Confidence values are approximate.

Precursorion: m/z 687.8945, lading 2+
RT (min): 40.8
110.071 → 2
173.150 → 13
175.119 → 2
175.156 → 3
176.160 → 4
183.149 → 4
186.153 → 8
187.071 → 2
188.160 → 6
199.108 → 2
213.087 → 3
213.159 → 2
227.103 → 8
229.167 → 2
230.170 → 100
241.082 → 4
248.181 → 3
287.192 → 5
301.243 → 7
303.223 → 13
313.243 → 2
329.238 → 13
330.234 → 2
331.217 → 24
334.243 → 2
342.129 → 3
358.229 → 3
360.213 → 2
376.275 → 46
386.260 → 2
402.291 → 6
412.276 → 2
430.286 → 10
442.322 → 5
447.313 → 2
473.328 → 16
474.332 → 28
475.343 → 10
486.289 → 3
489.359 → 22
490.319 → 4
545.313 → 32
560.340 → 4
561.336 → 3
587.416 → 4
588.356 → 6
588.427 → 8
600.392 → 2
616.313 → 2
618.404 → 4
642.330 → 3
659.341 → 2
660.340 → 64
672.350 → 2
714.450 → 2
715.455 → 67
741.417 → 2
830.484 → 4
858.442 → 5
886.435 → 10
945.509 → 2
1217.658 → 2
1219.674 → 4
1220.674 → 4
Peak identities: 376.28: y1; 489.36: y2; 618.40: y3; 715.46: y4; 358.23: y4++; 830.48: y5; 945.51: y6; 331.22: b1; 430.29: b2; 545.31: b3; 660.34: b4; 886.44: b6; 600.39: y3-H2O; 412.28: b2-H2O; 642.33: b4-H2O; 303.22: a1; 402.29: a2; 858.44: a6; 199.11: int. PE-CO; 213.09: int. DP; 227.10: int. PE; 342.13: int. DPE; 230.17: whole tag
Best hit: [+229.1629]-TVDDPEIK[+229.1629]
Match probability: 90%
Molecular formula: C55[13C]8H105N11[15N]2O20
Calculated monoisotopic mass: 1373.7808 Da
Explained intensity: 68%
Backbone bonds with an ion: 7 of 7
Protein: ERBB-3 BINDING PROTEIN 1 (KIW84_056729, A0A9D4X406)
Species: Pisum sativum
Precursor neutral mass: 1373.774 Da

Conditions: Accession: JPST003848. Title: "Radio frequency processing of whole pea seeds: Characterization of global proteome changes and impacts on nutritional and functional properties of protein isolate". organism=Lathyrus oleraceus subsp. oleraceus. Experimental condition: material: seed protein isolate. Proteins were subjected to digestion with trypsin. For these measurements the instrument was Q Exactive and fragmentation was done by HCD.